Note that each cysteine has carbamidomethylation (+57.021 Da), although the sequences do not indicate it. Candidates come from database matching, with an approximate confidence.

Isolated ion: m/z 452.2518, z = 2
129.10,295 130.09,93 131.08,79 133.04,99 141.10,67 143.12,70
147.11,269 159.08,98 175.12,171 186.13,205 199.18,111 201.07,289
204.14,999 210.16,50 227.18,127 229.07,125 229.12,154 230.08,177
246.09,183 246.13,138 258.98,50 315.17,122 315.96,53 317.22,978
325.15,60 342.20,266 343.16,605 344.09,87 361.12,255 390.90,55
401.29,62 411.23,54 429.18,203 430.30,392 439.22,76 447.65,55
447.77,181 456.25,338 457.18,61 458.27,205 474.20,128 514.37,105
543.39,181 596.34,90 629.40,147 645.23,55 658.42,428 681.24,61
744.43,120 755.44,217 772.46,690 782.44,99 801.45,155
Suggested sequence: MNDLIIGK
Confidence in the match: 0.99
Modified residues: none
Molecular formula: C39H70N10O12S
Error: -0.5 ppm
Intensity explained: 71%
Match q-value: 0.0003
Termini: one end was not made by the enzyme
Order not shown by the fragments: none
Explained peaks:
- y1-H2O, 129.10
- y1-NH3, 130.09
- y1, 147.11
- y2-H2O, 186.13
- int(LI-CO), 199.18
- y2, 204.14
- int(LI), 227.18
- b2-NH3, 229.07
- int(DL), 229.12
- int(ND), 230.08
- b2, 246.09
- y3, 317.22
- int(DLI), 342.20
- int(NDL), 343.16
- b3-NH3, 344.09
- b3, 361.12
- y4, 430.30
- int(NDLI), 456.25
- b4-NH3, 457.18
- b4, 474.20
- y5, 543.39
- y6, 658.42
- y7-NH3, 755.44
- y7, 772.46

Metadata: The enzyme used for digestion was trypsin. The mass spectrometer used was Orbitrap Exploris 480, with HCD as the fragmentation method.